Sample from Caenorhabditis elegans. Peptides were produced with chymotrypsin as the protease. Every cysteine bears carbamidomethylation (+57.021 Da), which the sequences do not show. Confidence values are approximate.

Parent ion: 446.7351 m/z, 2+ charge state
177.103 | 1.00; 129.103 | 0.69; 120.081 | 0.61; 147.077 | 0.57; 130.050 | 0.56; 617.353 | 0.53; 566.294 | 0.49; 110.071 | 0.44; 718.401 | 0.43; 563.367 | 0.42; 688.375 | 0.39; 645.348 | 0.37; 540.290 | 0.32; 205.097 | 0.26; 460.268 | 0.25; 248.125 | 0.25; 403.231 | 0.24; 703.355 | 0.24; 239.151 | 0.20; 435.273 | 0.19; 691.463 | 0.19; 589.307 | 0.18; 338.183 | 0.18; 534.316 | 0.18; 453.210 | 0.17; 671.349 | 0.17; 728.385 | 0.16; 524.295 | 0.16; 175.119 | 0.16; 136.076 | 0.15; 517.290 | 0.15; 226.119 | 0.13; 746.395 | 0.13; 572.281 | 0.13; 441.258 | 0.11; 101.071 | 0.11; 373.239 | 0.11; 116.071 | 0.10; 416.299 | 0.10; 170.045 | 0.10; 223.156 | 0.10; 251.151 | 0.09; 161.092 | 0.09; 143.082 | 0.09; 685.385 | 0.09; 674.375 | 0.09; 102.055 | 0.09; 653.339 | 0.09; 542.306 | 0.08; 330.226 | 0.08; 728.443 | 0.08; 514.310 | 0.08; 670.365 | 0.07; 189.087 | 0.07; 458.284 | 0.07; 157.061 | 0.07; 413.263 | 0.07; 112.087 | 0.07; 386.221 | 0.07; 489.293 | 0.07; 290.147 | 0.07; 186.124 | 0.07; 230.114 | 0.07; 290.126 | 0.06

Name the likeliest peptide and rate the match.
GFVRGQTQ
Posterior probability: 0.99

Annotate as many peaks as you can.
147.077: y1
248.125: y2
589.307: y5
688.375: y6
205.097: b2
460.268: b4
517.290: b5
645.348: b6
746.395: b7
130.050: y1-NH3
230.114: y2-H2O
572.281: y5-NH3
670.365: y6-H2O
671.349: y6-NH3
728.385: b7-H2O
177.103: a2
489.293: a5
617.353: a6
718.401: a7
441.258: int. VRGQ
101.071: imm Q
112.087: imm R-NH3
120.081: imm F